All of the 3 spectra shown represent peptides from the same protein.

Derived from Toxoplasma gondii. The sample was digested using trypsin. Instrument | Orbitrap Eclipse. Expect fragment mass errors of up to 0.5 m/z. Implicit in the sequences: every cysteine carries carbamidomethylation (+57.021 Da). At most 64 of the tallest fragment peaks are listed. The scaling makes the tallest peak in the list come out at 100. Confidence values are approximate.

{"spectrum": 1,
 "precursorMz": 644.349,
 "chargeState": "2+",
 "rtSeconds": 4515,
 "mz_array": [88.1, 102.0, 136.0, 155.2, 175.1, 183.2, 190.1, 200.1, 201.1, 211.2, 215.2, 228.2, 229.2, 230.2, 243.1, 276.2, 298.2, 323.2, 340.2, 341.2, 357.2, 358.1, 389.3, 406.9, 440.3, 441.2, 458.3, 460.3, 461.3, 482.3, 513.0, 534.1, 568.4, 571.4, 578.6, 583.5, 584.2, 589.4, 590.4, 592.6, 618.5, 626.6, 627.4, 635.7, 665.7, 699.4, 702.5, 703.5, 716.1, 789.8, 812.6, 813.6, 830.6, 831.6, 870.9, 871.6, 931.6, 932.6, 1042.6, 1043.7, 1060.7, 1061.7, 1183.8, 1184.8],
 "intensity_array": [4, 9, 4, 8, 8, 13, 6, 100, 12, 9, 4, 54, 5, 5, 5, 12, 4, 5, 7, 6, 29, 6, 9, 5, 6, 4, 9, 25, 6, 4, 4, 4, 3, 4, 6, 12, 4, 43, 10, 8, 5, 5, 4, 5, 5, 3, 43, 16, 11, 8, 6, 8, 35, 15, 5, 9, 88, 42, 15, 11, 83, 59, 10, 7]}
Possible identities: {"NLETQLEALTR": 0.99}
Peak labels: y1 +R at 175.1, y2 +T at 276.2, y3 +L at 389.3, y4 +A at 460.3, y5 +E at 589.4, y6 +L at 702.5, y7 +Q at 830.6, y8 +T at 931.6, y9 +E at 1060.7, b2 +NL at 228.2, b3 +E at 357.2, b4 +T at 458.3, b6 +QL at 699.4, y5-18 at 571.4, y7-18 at 812.6, y7-17 at 813.6, y9-18 at 1042.6, b2-17 at 211.2, b3-17 at 340.2, b4-18 at 440.3, b5-18 at 568.4, a2 at 200.1, a8 at 871.6, b3 isotope at 358.1, y4 isotope at 461.3, y5 isotope at 590.4, y6 isotope at 703.5, y7 isotope at 831.6, y8 isotope at 932.6, y9-18 isotope at 1043.7, y9 isotope at 1061.7

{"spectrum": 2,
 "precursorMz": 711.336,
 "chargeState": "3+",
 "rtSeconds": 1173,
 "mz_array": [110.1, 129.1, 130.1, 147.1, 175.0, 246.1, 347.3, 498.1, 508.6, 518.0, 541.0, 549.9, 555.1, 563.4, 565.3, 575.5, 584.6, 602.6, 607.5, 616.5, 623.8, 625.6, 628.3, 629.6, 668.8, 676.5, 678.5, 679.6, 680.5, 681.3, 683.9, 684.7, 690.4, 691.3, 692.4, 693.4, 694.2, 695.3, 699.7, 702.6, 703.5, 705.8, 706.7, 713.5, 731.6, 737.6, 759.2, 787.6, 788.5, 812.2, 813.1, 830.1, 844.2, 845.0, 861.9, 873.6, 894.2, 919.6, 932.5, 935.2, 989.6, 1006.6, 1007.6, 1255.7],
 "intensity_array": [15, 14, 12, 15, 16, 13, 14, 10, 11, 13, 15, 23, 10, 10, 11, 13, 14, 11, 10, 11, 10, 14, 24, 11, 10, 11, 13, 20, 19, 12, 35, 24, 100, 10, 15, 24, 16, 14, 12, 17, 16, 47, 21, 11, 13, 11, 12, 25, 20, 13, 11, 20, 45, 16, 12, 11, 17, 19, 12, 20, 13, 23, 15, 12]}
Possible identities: {"EEM[Oxidation]RPSGEGHSSTDGLVTVK": 0.99}
Peak labels: y1 +K at 147.1, y2 +V at 246.1, y3 +T at 347.3, y6 +GLV at 616.5, y7 +D at 731.6, y9 +ST at 919.6, y10 +S at 1006.6, y15^2 at 737.6, y18^3 +M[Oxidation]RP at 625.6, b8 at 932.5, b11^2 +GHS at 607.5, b14^2 +STD at 759.2, b15^2 +G at 787.6, b16^2 +L at 844.2, y1-18 at 129.1, y7-18 at 713.5, b13-18^2 at 692.4, b18-18^2 at 935.2, b9 or y10-17 at 989.6, parent-18^3 at 705.8, Imm-H at 110.1, y10 isotope at 1007.6

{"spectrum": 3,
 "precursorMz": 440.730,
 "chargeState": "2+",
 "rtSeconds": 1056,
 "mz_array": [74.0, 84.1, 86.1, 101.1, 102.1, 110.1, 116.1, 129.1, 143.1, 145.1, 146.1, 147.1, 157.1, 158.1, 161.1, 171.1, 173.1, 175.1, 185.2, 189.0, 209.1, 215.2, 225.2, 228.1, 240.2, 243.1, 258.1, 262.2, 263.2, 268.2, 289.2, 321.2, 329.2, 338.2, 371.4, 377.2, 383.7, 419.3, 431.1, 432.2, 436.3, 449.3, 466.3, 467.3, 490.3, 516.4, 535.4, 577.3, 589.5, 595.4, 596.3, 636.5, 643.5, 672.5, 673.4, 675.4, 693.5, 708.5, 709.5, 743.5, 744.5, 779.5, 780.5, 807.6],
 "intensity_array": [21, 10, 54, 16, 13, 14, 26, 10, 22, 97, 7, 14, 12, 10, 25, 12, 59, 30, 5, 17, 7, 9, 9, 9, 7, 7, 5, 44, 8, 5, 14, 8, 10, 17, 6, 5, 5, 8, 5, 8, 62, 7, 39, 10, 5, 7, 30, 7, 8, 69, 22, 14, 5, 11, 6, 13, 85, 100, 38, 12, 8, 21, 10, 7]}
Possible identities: {"TALEQYR": 0.99}
Peak labels: y1 +R at 175.1, y2 +Y at 338.2, y3 +Q at 466.3, y4 +E at 595.4, y5 +L at 708.5, y6 +A at 779.5, b2 +TA at 173.1, y1-18 at 157.1, y2-17 at 321.2, y3-17 at 449.3, y4-18 at 577.3, b3-18 at 268.2, a1 at 74.0, a2 at 145.1, a3 at 258.1, Imm-L/I at 86.1, y3 isotope at 467.3, y4 isotope at 596.3, y5 isotope at 709.5, y6 isotope at 780.5

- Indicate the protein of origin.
  Uncharacterized protein (TGME49_222350, S8GJP0).

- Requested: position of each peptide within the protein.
  NLETQLEALTR (66-76), TALEQYR (254-260), EEMRPSGEGHSSTDGLVTVK (379-398).

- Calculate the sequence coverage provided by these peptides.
  The coverage comes to 38 of 410 residues, or 9%.